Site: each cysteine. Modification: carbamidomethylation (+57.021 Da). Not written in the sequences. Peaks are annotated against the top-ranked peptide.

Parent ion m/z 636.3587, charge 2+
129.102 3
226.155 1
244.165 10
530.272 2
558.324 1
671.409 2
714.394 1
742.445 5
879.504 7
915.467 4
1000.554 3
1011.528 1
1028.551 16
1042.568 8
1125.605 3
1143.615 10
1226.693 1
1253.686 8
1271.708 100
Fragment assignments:
y2 244.165
y5 558.324
y6 671.409
y7 742.445
y8 879.504
y9 1042.568
y10 1143.615
b4 530.272
b6 714.394
b8 915.467
b9 1028.551
b10 1125.605
y1-H2O 129.102
y2-H2O 226.155
b9-NH3 1011.528
a9 1000.554
precursor 1271.708
Shortlist:
  KTYHALSNLPK (confidence 0.99)
Modifications: none; Formula: C58H94N16O16; Theoretical neutral mass: 1270.7034 Da; Matched intensity: 95%; Backbone bonds with an ion: 9 of 10; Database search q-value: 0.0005; Source protein: 26S proteasome non-ATPase regulatory subunit 11 (PSMD11, O00231); Protein positions: 175-185; Species: Homo sapiens; Observed mass: 1270.703 Da; Residues whose order the peaks leave open: S7-N8

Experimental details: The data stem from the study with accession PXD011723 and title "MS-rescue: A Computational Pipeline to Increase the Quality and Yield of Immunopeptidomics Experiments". organism=Homo sapiens. Experimental condition: strain: Jurkat; material: cells; health: T-cell acute lymphoblastic leukemia; treatment: lysis with Triton X-100; dose: 0.113% (w/v); detergent concentration: high relative to critical micelle concentration; extract: HLA class I immunoprecipitation (W6/32); fraction: pooled odd fractions. There was no protease digestion in this experiment. Mass spectrometer used: Orbitrap Fusion Lumos.